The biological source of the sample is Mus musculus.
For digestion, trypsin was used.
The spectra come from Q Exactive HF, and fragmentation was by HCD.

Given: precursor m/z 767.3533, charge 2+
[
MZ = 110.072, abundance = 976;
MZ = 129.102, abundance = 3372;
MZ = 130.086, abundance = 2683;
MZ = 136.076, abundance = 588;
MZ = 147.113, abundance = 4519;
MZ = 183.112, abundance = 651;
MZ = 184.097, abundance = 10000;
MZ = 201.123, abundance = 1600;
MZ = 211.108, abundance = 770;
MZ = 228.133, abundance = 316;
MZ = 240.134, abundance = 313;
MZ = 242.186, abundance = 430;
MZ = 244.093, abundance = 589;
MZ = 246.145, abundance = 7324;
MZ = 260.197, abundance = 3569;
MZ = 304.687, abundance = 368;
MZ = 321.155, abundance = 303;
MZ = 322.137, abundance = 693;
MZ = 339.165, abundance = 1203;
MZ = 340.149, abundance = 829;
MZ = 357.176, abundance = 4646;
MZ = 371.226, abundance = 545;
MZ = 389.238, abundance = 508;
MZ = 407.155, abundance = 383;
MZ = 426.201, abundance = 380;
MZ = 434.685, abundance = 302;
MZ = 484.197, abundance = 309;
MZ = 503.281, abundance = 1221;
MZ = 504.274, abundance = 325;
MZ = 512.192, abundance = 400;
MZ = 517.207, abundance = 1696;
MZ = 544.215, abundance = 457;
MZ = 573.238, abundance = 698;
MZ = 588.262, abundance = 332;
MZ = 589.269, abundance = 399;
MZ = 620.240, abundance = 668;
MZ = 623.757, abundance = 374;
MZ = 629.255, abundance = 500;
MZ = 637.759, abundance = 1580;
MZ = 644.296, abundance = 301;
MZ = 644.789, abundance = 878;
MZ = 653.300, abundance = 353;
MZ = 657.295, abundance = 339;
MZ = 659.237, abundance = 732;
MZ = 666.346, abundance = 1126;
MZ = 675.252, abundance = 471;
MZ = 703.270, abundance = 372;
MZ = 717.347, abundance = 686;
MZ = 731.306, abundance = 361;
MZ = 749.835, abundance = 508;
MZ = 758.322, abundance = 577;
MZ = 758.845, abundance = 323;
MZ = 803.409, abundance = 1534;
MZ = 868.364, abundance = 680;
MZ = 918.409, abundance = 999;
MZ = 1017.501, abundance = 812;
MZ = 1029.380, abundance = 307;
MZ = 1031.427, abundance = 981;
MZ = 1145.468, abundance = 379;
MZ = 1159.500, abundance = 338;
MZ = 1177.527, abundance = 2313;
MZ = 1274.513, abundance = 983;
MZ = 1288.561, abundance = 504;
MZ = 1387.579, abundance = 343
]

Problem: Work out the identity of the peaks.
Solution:
110.07 → Imm-H
129.10 → y1-H2O
130.09 → y1-NH3
136.08 → Imm-Y
147.11 → y1
201.12 → a1
242.19 → y2-H2O
244.09 → internal NE
260.20 → y2
339.17 → b2-H2O
340.15 → b2-NH3
357.18 → b2
371.23 → y3-H2O
389.24 → y3
407.16 → internal YNE
434.69 → b6²⁺
503.28 → y4
512.19 → internal C(+57.02)VDH
517.21 → b3
544.22 → internal HYNE
573.24 → b8²⁺
589.27 → y9²⁺
637.76 → b9²⁺
644.30 → y10-H2O²⁺
644.79 → y10-NH3²⁺
653.30 → y10²⁺
666.35 → y5
731.31 → b5
758.85 → p-NH3²⁺
803.41 → y6
868.36 → b6
1017.50 → y8
1031.43 → b7
1145.47 → b8
1177.53 → y9
1274.51 → b9
1288.56 → y10-NH3
1387.58 → b10

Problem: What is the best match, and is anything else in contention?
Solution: K(+100.02)QC(+57.02)VDHYNEIK
Chance of being right: 0.99